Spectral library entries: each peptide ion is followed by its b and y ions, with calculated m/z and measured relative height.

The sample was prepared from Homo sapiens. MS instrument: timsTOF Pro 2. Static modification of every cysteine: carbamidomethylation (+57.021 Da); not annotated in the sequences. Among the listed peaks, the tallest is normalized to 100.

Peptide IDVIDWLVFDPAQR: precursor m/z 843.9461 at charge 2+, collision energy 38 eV
```
303.178 (32) y2
328.187 (58) b3
374.215 (32) y3
441.271 (29) b4
471.267 (100) y4
556.298 (29) b5
586.294 (13) y5
733.363 (41) y6
742.377 (33) b6
832.431 (68) y7
855.461 (27) b7
945.515 (31) y8
954.529 (62) b8
1101.598 (18) b9
1131.595 (34) y9
1246.621 (17) y10
1359.706 (11) y11
1458.774 (5) y12
```

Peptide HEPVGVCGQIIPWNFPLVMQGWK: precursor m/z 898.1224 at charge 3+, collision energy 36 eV
```
267.109 (30) b2
310.164 (58) b6 2+
390.179 (44) b7 2+
418.690 (59) b8 2+
463.230 (14) b4
479.763 (54) y8 2+
482.719 (52) b9 2+
518.272 (49) y4
520.251 (40) b5
539.261 (100) b10 2+
553.297 (38) y9 2+
595.803 (51) b11 2+
619.320 (37) b6
644.329 (35) b12 2+
649.313 (42) y5
748.381 (46) y6
751.884 (28) y12 2+
779.350 (29) b7
808.426 (44) y13 2+
836.372 (78) b8
861.465 (53) y7
867.925 (52) b15 2+
958.518 (37) y8
964.431 (33) b9
1077.515 (48) b10
1105.586 (20) y9
1115.569 (39) y19 2+
1190.599 (37) b11
1219.629 (32) y10
1405.708 (43) y11
1502.761 (57) y12
```

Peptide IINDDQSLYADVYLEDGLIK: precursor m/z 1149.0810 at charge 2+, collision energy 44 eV
```
260.197 (81) y2
341.218 (52) b3
545.329 (69) y5
571.272 (80) b5
674.372 (68) y6
699.331 (80) b6
786.363 (59) b7
787.456 (100) y7
899.447 (49) b8
1062.510 (26) b9
1164.615 (62) y10
1235.652 (87) y11
1347.643 (51) b12
1398.715 (16) y12
```

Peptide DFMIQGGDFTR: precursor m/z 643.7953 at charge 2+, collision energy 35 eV
```
263.103 (45) b2
276.167 (6) y2
394.143 (37) b3
423.235 (21) y3
507.227 (6) b4
538.262 (10) y4
595.283 (16) y5
635.286 (5) b5
652.305 (81) y6
692.307 (1) b6
780.363 (100) y7
893.448 (38) y8
1024.488 (3) y9
```

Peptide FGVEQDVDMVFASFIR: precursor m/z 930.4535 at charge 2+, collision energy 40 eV
```
288.203 (17) y2
304.166 (37) b3
433.208 (31) b4
435.271 (13) y3
522.303 (30) y4
561.267 (37) b5
593.341 (41) y5
676.294 (20) b6
740.409 (100) y6
775.362 (12) b7
839.477 (46) y7
890.389 (13) b8
970.518 (27) y8
1021.430 (14) b9
1085.545 (31) y9
1120.498 (15) b10
1184.613 (6) y10
1299.640 (17) y11
1338.604 (9) b12
1427.699 (5) y12
1556.741 (15) y13
```

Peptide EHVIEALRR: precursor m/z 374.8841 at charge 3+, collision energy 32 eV
```
258.174 (81) y4 2+
267.109 (54) b2
322.696 (100) y5 2+
366.177 (27) b3
379.238 (63) y6 2+
479.261 (44) b4
515.341 (31) y4
644.384 (35) y5
757.468 (47) y6
```

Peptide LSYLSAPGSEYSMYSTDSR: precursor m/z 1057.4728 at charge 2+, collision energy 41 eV
```
477.271 (100) b4
478.226 (63) y4
635.340 (94) b6
728.321 (11) y6
732.393 (62) b7
1479.606 (41) y13
1550.643 (37) y14
1637.675 (30) y15
```

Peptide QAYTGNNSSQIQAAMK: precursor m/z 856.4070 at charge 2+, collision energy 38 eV
```
278.153 (54) y2
349.190 (43) y3
363.166 (85) b3
420.228 (47) y4
464.214 (69) b4
521.235 (27) b5
548.286 (71) y5
635.278 (42) b6
661.370 (50) y6
749.321 (38) b7
789.429 (47) y7
836.353 (54) b8
876.461 (100) y8
923.385 (56) b9
963.493 (16) y9
1051.444 (31) b10
1077.536 (20) y10
1164.528 (67) b11
1191.579 (20) y11
1248.600 (37) y12
1292.587 (34) b12
1349.648 (34) y13
1363.624 (36) b13
1434.661 (55) b14
1512.711 (56) y14
```